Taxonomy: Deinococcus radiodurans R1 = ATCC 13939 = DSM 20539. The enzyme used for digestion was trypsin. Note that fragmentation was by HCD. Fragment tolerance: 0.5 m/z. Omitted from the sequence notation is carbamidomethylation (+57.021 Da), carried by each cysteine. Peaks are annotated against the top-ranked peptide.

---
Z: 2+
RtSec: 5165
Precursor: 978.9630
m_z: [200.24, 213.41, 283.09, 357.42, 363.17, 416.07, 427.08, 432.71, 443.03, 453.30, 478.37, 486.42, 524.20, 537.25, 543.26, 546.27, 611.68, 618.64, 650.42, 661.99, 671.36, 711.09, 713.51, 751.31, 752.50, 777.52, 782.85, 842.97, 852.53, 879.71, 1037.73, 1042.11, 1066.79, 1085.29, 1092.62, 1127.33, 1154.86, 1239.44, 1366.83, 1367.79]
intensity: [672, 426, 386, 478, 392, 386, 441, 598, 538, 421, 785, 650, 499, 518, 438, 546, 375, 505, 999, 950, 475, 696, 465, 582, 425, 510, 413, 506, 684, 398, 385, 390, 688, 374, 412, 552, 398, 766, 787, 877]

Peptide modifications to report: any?
None to report.

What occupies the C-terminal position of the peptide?
K, lysine.

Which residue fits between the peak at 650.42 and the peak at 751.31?
A residue mass of 101.05, that of threonine (T), matches the observed gap of 100.89.

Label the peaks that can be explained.
y5 537.25, y6 650.42, y7 751.31, y8 852.53, y10 1066.79, y13 1366.83, y16^2+ 879.71, b2 200.24, b3 363.17, b4 478.37

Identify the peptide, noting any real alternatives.
AQYDLGDQDVTTIGDFAK (confident, 99%)

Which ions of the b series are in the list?
b2, b3 and b4.

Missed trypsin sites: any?
Zero missed sites.

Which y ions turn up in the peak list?
y5, y6, y7, y8, y10, y13 and y16.

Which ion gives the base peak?
Identity of m/z 650.42: y6 - the last 6 residues (IGDFAK), charge 1+.